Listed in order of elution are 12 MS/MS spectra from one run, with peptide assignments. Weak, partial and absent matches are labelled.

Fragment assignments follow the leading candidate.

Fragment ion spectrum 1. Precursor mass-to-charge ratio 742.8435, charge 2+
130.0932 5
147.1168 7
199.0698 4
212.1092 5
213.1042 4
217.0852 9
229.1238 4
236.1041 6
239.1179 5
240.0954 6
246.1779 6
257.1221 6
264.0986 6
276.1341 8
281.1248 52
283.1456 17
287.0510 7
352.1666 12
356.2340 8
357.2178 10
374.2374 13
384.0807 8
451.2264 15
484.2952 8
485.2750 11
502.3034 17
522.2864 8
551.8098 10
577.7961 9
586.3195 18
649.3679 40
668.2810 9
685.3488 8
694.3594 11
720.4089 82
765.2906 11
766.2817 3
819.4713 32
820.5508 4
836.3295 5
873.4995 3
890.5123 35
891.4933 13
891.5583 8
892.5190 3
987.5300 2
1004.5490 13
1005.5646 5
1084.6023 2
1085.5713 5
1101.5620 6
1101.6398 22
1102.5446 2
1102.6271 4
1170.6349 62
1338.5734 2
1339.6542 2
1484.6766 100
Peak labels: b2-H2O = 199.0698, b2 = 217.0852, y2 = 246.1779, int(FQ) = 276.1341, y3-NH3 = 357.2178, y3 = 374.2374, b3 = 384.0807, y4-NH3 = 485.2750, y4 = 502.3034, y5 = 649.3679, y6 = 720.4089, b7 = 765.2906, y7 = 819.4713, b8 = 836.3295, y8-NH3 = 873.4995, y8 = 890.5123, y9-NH3 = 987.5300, y9 = 1004.5490, y11-H3PO4 = 1170.6349, b12 = 1338.5734, parent = 1484.6766
Proposed sequence: DTS(+79.97)PNAVAFQQVK 0.95
Modified residues: phosphorylation on S3 | Measured neutral mass: 1483.672 Da

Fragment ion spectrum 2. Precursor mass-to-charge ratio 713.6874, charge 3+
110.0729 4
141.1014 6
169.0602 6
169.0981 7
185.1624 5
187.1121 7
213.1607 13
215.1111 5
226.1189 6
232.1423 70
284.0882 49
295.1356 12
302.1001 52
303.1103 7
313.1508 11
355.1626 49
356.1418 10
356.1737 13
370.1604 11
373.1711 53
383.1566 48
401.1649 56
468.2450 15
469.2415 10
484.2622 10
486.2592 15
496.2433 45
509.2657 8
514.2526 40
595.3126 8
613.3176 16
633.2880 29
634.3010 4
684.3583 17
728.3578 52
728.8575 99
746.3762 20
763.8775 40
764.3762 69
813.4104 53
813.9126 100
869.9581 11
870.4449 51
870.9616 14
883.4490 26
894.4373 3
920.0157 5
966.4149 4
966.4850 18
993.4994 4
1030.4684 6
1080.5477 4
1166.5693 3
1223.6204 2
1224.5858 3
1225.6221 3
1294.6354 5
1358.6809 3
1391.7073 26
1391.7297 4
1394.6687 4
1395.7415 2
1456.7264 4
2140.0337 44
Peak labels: immonium H = 110.0729, int(AP-CO) = 141.1014, b2-H2O = 169.0602, int(AP) = 169.0981, int(VI) = 213.1607, y2-NH3 = 215.1111, int(PAG) = 226.1189, y2 = 232.1423, b3-H2O = 284.0882, b3 = 302.1001, int(PAGS) = 313.1508, a4 = 373.1711, b4-H2O = 383.1566, b4 = 401.1649, a5 = 486.2592, b5-H2O = 496.2433, b5 = 514.2526, b6-H2O = 595.3126, b6 = 613.3176, y6 = 633.2880, b7 = 684.3583, y14++ = 728.3578, y7 = 746.3762, y15++ = 763.8775, y15++ isotope = 764.3762, y16++ = 813.4104, y16++ isotope = 813.9126, y17++ = 869.9581, y8 = 883.4490, y9-CH4SO = 966.4850, y9 = 1030.4684, y12-CH4SO = 1223.6204, y14-CH4SO = 1391.7073
Proposed sequence: EGDVIVAPAGSIM(+15.99)HLANTDGR 0.99
Modified residues: oxidation on M13 | Measured neutral mass: 2138.040 Da

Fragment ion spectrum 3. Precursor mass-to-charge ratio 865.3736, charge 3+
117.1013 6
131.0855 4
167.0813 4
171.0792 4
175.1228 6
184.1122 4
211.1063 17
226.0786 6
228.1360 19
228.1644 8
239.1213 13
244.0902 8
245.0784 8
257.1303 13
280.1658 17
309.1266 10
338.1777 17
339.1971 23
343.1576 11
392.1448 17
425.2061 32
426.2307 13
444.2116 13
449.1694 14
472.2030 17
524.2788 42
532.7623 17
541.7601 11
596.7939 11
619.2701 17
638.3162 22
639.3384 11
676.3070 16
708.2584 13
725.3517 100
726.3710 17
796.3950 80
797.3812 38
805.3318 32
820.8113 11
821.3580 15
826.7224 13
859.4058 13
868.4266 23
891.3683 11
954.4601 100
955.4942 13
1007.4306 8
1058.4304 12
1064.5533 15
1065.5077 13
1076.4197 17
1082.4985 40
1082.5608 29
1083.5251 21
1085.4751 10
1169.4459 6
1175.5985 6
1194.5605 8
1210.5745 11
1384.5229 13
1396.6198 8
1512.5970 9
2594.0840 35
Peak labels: b2-NH3 = 211.1063, b2 = 228.1360, int(QD) = 244.0902, y2 = 338.1777, b3 = 343.1576, int(DEF) = 392.1448, y3 = 425.2061, b4 = 472.2030, y4 = 524.2788, y10-H2O++ = 532.7623, y10++ = 541.7601, y11-H2O++ = 596.7939, b5 = 619.2701, y5 = 638.3162, y6 = 725.3517, y7 = 796.3950, b7 = 805.3318, y9 = 954.4601, y10-NH3 = 1065.5077, b10-H3PO4 = 1076.4197, y10 = 1082.4985, y11 = 1210.5745, b12 = 1384.5229, b13 = 1512.5970, parent = 2594.0840
Proposed sequence: VQDEFGEDSS(+79.97)PLQQSAASNVSYR 0.75 / VQDEFGEDS(+79.97)SPLQQSAASNVSYR 0.25
The fragments leave the site open.
Measured neutral mass: 2593.099 Da

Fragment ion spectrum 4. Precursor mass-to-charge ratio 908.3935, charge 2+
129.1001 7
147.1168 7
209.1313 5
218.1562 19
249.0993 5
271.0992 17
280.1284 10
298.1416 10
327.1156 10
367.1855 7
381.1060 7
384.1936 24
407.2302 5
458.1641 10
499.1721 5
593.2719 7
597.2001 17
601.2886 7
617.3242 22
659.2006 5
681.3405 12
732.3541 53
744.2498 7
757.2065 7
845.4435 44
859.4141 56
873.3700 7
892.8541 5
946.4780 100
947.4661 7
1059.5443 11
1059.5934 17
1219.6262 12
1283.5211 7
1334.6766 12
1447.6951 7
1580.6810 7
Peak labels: b3-H3PO4 = 271.0992, b4-H3PO4 = 384.1936, b5 = 597.2001, y11-H2O++ = 601.2886, y6 = 617.3242, y7 = 732.3541, y8 = 845.4435, parent-H3PO4++ = 859.4141, b8-H3PO4 = 873.3700, y9 = 946.4780, y13 = 1447.6951
Proposed sequence: S(+79.97)NSLDC(+57.02)ITLDGDQVAK 0.55 / SNS(+79.97)LDC(+57.02)ITLDGDQVAK 0.30
The fragments leave the site open.
Measured neutral mass: 1814.772 Da

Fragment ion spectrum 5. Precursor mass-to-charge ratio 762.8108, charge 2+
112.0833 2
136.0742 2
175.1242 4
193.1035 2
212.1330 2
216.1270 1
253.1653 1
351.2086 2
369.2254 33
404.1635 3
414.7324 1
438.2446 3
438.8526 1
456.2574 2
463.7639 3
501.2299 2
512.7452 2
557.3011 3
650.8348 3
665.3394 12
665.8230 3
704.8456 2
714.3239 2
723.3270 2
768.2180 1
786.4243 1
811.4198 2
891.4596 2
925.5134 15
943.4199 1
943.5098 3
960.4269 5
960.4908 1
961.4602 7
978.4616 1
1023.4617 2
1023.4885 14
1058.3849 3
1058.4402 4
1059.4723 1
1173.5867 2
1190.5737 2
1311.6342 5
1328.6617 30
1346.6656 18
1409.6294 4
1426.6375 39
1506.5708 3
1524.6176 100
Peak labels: immonium Y = 136.0742, y3 = 369.2254, b5-H3PO4 = 404.1635, y7-H3PO4++ = 414.7324, y4-H3PO4 = 438.2446, y8-H3PO4 = 925.5134, y8 = 1023.4885, b10-H3PO4 = 1058.4402, parent = 1524.6176
Proposed sequence: GYGGS(+79.97)PPHRS(+79.97)PPR 0.80 / GY(+79.97)GGSPPHRS(+79.97)PPR 0.05
The fragments leave the site open.
Measured neutral mass: 1523.607 Da

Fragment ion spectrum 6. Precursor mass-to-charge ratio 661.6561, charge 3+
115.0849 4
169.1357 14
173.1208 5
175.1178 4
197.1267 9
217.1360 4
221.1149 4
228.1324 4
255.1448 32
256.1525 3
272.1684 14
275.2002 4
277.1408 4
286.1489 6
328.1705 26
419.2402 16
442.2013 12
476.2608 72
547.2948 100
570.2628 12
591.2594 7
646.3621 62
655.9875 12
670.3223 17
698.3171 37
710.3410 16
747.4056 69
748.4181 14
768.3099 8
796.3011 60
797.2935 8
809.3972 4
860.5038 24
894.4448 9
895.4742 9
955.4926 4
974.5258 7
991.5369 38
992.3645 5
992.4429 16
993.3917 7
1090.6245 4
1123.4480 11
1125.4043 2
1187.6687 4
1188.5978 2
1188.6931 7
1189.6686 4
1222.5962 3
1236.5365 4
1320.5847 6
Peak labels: y1 = 175.1178, int(PV) = 197.1267, int(VAG) = 228.1324, y2-NH3 = 255.1448, y2 = 272.1684, b2 = 286.1489, y3 = 419.2402, b4-H3PO4 = 442.2013, y4 = 476.2608, y5 = 547.2948, b5-H3PO4 = 570.2628, y6 = 646.3621, parent-NH3+++ = 655.9875, b6-H3PO4 = 698.3171, y7 = 747.4056, b6 = 796.3011, y8 = 860.5038, b8-H3PO4 = 894.4448, y9-NH3 = 974.5258, y9 = 991.5369, y10 = 1090.6245, b9 = 1123.4480, y11 = 1187.6687, b10 = 1236.5365, b11-NH3 = 1320.5847
Proposed sequence: RES(+79.97)SQQPVMLTVAGFPR 0.50 / RESS(+79.97)QQPVMLTVAGFPR 0.45
The fragments leave the site open.
Measured neutral mass: 1981.946 Da

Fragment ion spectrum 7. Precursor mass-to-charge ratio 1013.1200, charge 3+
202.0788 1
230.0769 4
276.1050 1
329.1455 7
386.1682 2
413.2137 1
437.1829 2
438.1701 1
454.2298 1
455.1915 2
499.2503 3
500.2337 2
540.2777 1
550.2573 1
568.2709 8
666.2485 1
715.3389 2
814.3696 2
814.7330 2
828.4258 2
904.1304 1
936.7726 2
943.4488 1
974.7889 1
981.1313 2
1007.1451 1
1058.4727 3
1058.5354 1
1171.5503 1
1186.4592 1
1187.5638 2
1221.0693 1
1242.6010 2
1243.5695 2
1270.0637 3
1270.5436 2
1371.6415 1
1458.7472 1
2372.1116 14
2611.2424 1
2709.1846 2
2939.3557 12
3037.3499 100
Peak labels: a2 = 202.0788, b2 = 230.0769, b3 = 329.1455, b4 = 386.1682, y3 = 413.2137, int(VGLS(+79.97)) = 437.1829, b5 = 499.2503, b6-H3PO4 = 568.2709, b6 = 666.2485, y6 = 715.3389, y7 = 828.4258, y8 = 943.4488, y9 = 1058.4727, y10 = 1171.5503, y23-H3PO4++ = 1221.0693, y11 = 1242.6010, y23++ = 1270.0637, y12 = 1371.6415, y22 = 2372.1116, y25-H3PO4 = 2611.2424, y25 = 2709.1846, parent = 3037.3499
Proposed sequence: NDVGLS(+79.97)PPNYSAGVQSEALDDLSQSHEK 0.90
Modified residues: phosphorylation on S6 | Measured neutral mass: 3036.338 Da

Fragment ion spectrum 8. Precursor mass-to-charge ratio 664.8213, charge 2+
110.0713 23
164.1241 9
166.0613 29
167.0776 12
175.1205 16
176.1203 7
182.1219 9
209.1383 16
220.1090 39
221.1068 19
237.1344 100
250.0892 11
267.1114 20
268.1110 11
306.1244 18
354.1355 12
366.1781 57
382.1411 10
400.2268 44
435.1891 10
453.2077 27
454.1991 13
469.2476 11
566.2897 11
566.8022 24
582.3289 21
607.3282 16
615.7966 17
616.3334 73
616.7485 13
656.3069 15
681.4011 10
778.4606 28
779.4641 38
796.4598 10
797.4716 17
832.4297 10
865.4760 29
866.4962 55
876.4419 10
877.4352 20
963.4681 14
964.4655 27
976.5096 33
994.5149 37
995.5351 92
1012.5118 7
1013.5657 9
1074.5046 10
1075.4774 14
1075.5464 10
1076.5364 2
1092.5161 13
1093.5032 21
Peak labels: immonium H = 110.0713, y1 = 175.1205, a2 = 209.1383, b2 = 237.1344, int(HE) = 267.1114, b3 = 366.1781, y3 = 400.2268, b4 = 453.2077, y4-H3PO4 = 469.2476, y10-H3PO4++ = 566.2897, y5-H3PO4 = 582.3289, parent-NH3++ = 656.3069, y6-H3PO4 = 681.4011, y7-H3PO4 = 778.4606, y8-H3PO4 = 865.4760, y7 = 876.4419, y8 = 963.4681, y9-H3PO4 = 994.5149, y9-H2O = 1074.5046, y9-NH3 = 1075.4774, y9 = 1092.5161
Proposed sequence: VHESPVLS(+79.97)PQR 0.99
Modified residues: phosphorylation on S8 | Measured neutral mass: 1327.628 Da

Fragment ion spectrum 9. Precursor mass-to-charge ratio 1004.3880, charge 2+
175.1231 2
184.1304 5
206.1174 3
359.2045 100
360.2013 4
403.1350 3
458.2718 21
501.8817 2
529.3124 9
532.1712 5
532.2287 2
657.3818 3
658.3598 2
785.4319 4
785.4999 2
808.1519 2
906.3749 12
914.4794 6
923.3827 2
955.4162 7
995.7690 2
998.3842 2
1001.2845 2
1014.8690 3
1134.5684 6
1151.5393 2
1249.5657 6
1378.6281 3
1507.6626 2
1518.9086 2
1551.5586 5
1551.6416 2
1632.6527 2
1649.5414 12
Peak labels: y3 = 359.2045, b4-H3PO4 = 403.1350, y4 = 458.2718, y5 = 529.3124, b5-H3PO4 = 532.1712, y7 = 785.4319, y8 = 914.4794, y10 = 1134.5684, y11 = 1249.5657, y12 = 1378.6281, y13 = 1507.6626, b14 = 1649.5414
Proposed sequence: GM(+15.99)ES(+79.97)EEDGYEQQAVPSR 0.99
Modified residues: oxidation on M2 and phosphorylation on S4 | Measured neutral mass: 2006.761 Da

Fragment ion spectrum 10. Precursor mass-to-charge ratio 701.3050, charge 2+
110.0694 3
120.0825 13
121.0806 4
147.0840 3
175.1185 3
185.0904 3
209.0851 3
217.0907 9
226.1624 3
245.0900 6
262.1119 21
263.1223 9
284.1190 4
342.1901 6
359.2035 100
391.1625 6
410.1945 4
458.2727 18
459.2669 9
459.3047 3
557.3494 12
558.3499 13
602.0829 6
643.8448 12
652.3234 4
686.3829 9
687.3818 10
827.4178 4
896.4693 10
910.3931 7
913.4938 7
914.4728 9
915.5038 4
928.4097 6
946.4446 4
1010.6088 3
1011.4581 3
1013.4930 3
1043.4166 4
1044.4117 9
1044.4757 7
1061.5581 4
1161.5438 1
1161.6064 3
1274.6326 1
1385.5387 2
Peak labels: immonium F = 120.0825, y1 = 175.1185, int(PS) = 185.0904, b2-NH3 = 245.0900, y3 = 359.2035, b3 = 391.1625, y4 = 458.2727, y5 = 557.3494, parent-H3PO4++ = 652.3234, y6 = 686.3829, y8-NH3 = 827.4178, y9 = 1011.4581, b9 = 1043.4166
Proposed sequence: FNES(+79.97)SAEVVPSR 0.60 / FNESS(+79.97)AEVVPSR 0.40
The fragments leave the site open.
Measured neutral mass: 1400.595 Da

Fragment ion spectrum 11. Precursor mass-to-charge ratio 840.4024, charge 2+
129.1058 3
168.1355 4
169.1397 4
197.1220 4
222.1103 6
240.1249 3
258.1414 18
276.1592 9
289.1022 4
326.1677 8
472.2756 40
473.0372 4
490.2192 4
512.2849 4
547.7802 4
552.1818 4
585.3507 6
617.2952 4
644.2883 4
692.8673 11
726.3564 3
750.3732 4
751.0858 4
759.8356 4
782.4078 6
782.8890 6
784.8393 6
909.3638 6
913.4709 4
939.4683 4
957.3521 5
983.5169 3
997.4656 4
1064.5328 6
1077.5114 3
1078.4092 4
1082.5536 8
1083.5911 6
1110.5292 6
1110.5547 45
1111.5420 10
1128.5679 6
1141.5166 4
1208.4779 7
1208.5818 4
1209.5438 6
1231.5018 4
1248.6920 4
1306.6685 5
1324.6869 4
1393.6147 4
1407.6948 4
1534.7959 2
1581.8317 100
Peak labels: y2-H2O = 258.1414, y2 = 276.1592, int(PVE) = 326.1677, y4 = 472.2756, y5 = 585.3507, b7 = 617.2952, b13-H2O++ = 644.2883, b11-H3PO4 = 997.4656, b11-NH3 = 1078.4092, b12-H3PO4 = 1110.5547, b14-H3PO4 = 1306.6685, y12 = 1407.6948
Proposed sequence: AGSGSTRPDS(+79.97)VLPVEK 0.60 / AGSGS(+79.97)TRPDSVLPVEK 0.10 / AGSGST(+79.97)RPDSVLPVEK 0.10 / AGS(+79.97)GSTRPDSVLPVEK 0.10
The fragments leave the site open.
Measured neutral mass: 1678.790 Da

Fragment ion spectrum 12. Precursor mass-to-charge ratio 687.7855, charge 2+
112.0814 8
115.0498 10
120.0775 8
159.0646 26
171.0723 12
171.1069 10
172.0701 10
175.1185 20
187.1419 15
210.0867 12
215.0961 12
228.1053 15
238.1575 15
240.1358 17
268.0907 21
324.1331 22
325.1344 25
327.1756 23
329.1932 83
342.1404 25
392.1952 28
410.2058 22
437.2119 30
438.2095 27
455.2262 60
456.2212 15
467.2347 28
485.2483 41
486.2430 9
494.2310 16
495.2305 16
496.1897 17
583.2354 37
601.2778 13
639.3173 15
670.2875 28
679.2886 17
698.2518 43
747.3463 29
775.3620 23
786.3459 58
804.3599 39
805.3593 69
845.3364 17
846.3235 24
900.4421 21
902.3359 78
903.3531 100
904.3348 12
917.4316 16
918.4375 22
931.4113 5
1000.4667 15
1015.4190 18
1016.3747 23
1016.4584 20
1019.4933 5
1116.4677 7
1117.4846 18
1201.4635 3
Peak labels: b2 = 115.0498, b3 = 172.0701, y1 = 175.1185, y3 = 329.1932, b5-H2O = 342.1404, b6-H2O = 455.2262, y5-H3PO4 = 485.2483, y4 = 496.1897, y6 = 698.2518, y7-H3PO4 = 747.3463, y8-H3PO4 = 804.3599, y8 = 902.3359, y9 = 1015.4190, y10 = 1116.4677
Proposed sequence: GGGSTLGFDSS(+79.97)PGR 0.98
Modified residues: phosphorylation on S11 | Measured neutral mass: 1373.556 Da

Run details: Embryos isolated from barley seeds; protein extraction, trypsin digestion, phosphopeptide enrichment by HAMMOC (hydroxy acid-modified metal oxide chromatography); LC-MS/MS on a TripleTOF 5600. Experimental condition: organism: Hordeum vulgare; material: seed embryo; extract: phosphopeptide enrichment (HAMMOC). Proteins were proteolysed with trypsin. Acquisition instrument: TripleTOF 5600.